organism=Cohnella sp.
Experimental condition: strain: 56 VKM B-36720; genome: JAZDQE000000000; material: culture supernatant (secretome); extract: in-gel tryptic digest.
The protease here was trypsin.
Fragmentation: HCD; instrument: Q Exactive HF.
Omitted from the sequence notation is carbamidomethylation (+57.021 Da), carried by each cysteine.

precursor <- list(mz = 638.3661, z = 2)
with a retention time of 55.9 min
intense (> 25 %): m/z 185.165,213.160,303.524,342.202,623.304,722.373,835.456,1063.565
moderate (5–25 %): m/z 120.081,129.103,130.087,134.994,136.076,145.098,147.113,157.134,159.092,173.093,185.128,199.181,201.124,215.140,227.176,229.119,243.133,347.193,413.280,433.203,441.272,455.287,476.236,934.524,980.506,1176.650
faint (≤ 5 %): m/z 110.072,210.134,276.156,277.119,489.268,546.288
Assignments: y1 at 147.113, y2 at 276.156, y3 at 347.193, y4 at 476.236, y5 at 623.304, y6 at 722.373, y7 at 835.456, y8 at 934.524, y9 at 1063.565, y10 at 1176.650, b2 at 213.160, b3 at 342.202, b4 at 441.272, y1-H2O at 129.103, y1-NH3 at 130.087, a2 at 185.165, internal-EV-CO at 201.124, internal-LE-CO at 215.140, internal-EV at 229.119, internal-LE at 243.133, internal-FE at 277.119, internal-LEVI at 455.287, internal-IVFE at 489.268, imm(F) at 120.081
Assignment: VLEVIVFEAEK (99%)
Elemental formula: C60H98N12O18; Calculated monoisotopic mass: 1274.7122 Da; Precursor error: +4.3 ppm; Backbone bonds with an ion: 10 of 10; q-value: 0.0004